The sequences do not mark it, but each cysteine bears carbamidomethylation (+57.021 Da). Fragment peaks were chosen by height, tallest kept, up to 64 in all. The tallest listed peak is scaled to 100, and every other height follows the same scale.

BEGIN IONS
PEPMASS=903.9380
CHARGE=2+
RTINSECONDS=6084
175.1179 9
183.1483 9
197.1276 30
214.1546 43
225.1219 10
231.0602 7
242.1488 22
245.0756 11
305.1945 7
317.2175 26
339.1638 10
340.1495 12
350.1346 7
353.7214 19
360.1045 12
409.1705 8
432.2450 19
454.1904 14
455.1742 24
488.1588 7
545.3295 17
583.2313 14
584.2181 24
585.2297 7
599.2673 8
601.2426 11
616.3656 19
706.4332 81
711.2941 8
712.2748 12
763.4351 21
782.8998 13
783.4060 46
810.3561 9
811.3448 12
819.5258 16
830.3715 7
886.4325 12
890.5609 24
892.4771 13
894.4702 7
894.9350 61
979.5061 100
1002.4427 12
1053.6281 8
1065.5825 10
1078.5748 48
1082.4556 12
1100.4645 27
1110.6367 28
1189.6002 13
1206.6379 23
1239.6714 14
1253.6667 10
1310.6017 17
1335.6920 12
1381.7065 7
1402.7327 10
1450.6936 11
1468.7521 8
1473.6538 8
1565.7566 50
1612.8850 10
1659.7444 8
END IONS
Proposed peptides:
1) QLDDEQVSEFALDGLK (confidence 99%)
Mods: none | Formula: C78H123N19O30 | Theoretical neutral mass: 1805.8683 Da | Explained intensity: 55% | Bonds covered: 12 of 15 | Order not fixed by the main ion series: Q1-L2, G14-K16
Peak assignments: a2 = 214.15; b2-NH3 = 225.12; int(DD) = 231.06; b2 = 242.15; int(DE) = 245.08; y3 = 317.22; b3-H2O = 339.16; b3-NH3 = 340.15; int(DDE) = 360.10; y4 = 432.25; b4-H2O = 454.19; b4-NH3 = 455.17; int(DDEQ) = 488.16; y5 = 545.33; b5-H2O = 583.23; b5-NH3 = 584.22; b5 = 601.24; y6 = 616.37; b6-H2O = 711.29; b6-NH3 = 712.27; y7 = 763.44; b7-H2O = 810.36; b7-NH3 = 811.34; y8 = 892.48; precursor-H2O++ = 894.94; y9 = 979.51; y10 = 1078.57; y11-NH3 = 1189.60; y11 = 1206.64; y12 = 1335.69; y13 = 1450.69; b13-NH3 = 1473.65

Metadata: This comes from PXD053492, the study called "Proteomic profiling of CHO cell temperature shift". Organism of origin: Cricetulus griseus. Experimental condition: strain: CHO-K1 (monoclonal antibody producing); material: cells; medium: SFM-II; treatment: temperature shift to 31 °C. The digestion used trypsin. The measurements used Orbitrap Eclipse as the mass spectrometer and HCD for fragmentation.